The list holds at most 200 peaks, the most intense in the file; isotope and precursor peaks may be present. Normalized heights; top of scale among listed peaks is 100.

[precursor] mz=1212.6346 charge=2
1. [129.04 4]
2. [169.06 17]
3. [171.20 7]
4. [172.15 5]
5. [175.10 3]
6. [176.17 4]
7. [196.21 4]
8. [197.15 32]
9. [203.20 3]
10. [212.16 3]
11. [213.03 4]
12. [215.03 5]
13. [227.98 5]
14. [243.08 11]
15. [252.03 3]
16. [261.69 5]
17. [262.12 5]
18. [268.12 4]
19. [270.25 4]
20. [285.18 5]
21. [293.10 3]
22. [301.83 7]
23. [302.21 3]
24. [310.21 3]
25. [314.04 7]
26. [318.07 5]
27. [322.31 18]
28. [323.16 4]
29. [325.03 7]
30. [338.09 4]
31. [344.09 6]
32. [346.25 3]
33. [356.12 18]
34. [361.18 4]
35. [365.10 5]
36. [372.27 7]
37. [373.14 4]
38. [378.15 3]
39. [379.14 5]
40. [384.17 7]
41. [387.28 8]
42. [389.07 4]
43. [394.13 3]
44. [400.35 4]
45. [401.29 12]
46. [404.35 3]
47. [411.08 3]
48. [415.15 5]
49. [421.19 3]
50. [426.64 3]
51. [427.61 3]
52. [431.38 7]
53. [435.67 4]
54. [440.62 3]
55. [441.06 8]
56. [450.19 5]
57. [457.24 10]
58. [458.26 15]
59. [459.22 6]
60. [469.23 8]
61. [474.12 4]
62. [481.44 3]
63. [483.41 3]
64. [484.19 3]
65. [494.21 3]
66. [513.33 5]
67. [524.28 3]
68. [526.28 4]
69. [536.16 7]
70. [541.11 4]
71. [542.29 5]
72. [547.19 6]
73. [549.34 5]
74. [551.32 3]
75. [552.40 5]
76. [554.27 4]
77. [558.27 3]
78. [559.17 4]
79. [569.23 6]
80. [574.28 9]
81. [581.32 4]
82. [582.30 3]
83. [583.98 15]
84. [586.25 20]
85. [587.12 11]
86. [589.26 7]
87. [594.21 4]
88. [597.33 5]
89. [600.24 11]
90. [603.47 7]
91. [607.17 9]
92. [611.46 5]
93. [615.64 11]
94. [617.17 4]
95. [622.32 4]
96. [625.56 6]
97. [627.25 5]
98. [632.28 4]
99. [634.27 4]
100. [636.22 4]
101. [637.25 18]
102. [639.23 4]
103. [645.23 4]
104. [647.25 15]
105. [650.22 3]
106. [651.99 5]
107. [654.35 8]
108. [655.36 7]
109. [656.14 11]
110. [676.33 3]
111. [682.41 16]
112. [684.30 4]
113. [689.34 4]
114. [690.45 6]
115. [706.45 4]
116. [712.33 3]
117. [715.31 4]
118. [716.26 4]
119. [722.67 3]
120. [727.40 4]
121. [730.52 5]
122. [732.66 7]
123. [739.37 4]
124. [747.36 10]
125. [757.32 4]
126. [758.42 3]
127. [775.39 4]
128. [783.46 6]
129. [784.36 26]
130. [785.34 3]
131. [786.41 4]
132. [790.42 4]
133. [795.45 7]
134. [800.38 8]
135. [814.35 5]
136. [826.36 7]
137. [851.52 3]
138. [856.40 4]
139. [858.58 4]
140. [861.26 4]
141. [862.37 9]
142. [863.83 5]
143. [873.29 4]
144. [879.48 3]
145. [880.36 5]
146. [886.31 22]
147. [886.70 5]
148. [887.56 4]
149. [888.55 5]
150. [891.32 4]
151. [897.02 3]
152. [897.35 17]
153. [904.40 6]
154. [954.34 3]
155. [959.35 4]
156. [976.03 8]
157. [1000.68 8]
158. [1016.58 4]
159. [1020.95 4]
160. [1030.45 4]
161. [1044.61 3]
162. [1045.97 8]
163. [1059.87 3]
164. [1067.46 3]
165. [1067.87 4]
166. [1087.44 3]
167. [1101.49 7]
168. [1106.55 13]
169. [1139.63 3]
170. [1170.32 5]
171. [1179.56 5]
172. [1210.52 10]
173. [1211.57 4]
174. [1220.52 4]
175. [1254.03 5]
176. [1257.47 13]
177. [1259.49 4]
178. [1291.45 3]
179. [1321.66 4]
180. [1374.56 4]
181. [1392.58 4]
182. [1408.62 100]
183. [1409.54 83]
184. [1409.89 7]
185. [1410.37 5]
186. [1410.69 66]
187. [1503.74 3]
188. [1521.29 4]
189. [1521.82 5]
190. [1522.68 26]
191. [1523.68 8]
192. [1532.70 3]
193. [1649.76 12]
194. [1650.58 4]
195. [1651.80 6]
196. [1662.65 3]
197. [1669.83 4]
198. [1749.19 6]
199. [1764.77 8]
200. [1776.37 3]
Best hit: LGFPVFNQIPTALEIFGEEFR - firm
Modified residues: none
Calculated mass: 2423.2525 Da
Intensity explained: 27%
Backbone bonds with an ion: 12 of 20
Protein match: Dihydropteroate synthase (Tery_0697, Q118E2)
Species: Trichodesmium erythraeum
Measured neutral mass: 2423.255 Da
Order not fixed by the main ion series: L1-F3, V5-N7, A12-E14, G17-E19
Peak identities: 175.10 y1, 318.07 b3, 322.31 y2, 387.28 a4, 415.15 b4, 637.25 y5, 647.25 y11-H2O++, 656.14 y11++, 747.36 a7, 757.32 b7-H2O, 775.39 b7, 784.36 y6, 785.34 y6 13C, 880.36 y7-NH3, 886.31 b8-NH3, 897.35 y7, 1016.58 b9, 1210.52 y10, 1211.57 y10 13C, 1408.62 y12, 1409.54 y12 13C, 1503.74 y13-H2O, 1521.82 y13, 1649.76 y14, 1650.58 y14 13C

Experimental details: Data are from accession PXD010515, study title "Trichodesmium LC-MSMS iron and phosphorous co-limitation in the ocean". The sample under study is from Trichodesmium erythraeum IMS101. Conditions of this sample: strain: IMS101. The peptides result from digestion with trypsin. For these measurements the instrument was Orbitrap Fusion. Low-resolution MS/MS; allow 0.5 m/z on fragment masses.